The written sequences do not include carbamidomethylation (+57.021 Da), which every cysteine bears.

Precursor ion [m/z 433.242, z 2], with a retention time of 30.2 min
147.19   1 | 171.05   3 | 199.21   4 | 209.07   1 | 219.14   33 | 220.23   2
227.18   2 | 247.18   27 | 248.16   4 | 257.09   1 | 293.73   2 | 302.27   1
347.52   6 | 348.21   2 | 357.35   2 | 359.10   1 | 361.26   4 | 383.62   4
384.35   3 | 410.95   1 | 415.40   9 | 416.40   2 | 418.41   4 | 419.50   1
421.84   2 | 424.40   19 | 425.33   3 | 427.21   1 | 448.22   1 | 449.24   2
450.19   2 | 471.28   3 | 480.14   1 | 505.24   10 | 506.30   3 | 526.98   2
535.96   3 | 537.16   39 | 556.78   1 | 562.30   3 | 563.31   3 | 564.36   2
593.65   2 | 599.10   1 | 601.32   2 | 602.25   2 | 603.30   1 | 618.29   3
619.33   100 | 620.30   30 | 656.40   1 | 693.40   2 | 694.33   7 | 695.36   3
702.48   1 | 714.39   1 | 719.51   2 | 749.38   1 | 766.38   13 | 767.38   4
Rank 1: VFNSGITK (confidence 99%)
Chemical formula: C39H64N10O12 | Monoisotopic mass: 864.4705 Da | Intensity explained: 63% | Cleavages seen: 4 of 7
Identified fragments: 219.14 = a(2), 247.18 = b(2), 248.16 = y(2), 418.41 = y(4), 419.50 = y(4) 13C, 424.40 = precursor-H2O++, 505.24 = b(5) or y(5), 618.29 = b(6), 619.33 = y(6), 620.30 = y(6) 13C, 766.38 = y(7), 767.38 = y(7) 13C

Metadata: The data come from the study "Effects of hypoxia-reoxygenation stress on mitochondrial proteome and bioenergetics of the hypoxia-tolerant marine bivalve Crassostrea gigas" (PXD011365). Organism: Magallana gigas. Conditions of this sample: material: gill mitochondria; extract: phosphoprotein-enriched mitochondrial proteins. Digestion was done with trypsin. The fragmentation method was CID. Fragment tolerance: 0.5 m/z.